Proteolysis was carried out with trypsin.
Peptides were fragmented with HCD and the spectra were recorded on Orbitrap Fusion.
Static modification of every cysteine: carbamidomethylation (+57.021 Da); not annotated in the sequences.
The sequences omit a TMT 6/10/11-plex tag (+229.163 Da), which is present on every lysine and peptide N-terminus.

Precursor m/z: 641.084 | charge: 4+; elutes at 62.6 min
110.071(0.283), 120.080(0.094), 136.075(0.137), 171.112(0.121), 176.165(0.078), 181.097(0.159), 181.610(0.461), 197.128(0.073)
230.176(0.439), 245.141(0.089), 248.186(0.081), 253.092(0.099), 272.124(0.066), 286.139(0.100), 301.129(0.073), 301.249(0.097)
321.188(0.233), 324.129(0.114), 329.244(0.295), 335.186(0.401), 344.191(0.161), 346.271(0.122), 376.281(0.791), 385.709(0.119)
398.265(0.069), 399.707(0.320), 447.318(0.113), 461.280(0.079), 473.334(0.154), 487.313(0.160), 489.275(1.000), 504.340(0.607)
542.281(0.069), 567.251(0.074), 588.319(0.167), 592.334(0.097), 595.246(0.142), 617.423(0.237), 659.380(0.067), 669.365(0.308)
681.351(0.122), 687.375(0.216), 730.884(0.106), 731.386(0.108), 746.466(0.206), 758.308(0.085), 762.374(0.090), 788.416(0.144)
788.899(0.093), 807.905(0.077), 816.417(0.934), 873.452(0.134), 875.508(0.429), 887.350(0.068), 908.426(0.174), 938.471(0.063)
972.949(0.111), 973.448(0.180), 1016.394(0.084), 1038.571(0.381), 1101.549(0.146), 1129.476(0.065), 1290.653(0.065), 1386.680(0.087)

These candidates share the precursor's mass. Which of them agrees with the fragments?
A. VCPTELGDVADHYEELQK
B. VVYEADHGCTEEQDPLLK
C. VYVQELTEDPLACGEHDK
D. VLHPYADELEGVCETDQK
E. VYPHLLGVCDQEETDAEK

A; VCPTELGDVADHYEELQK. Matching b and y ions: 20 for A, 3 for B, 2 for C, 3 for D and 2 for E.

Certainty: 99%
Ion assignments:
376.281: y1
504.340: y2
617.423: y3
746.466: y4
875.508: y5
1038.571: y6
588.319: y7^2+
1290.653: y8
681.351: y9^2+
730.884: y10^2+
873.452: y13^2+
329.244: b1
489.275: b2
687.375: b4
816.417: b5
1101.549: b8
1386.680: b11
762.374: b12^2+
908.426: b14^2+
972.949: b15^2+
487.313: y2-17
807.905: y12-18^2+
669.365: b4-18
301.249: a1
461.280: a2
659.380: a4
788.416: a5
171.112: LG internal
253.092: DH internal
272.124: GDV internal
286.139: LGD internal
301.129: HY internal
324.129: ADH internal
110.071: immonium H
136.075: immonium Y
731.386: y10^2+ isotope
973.448: b15^2+ isotope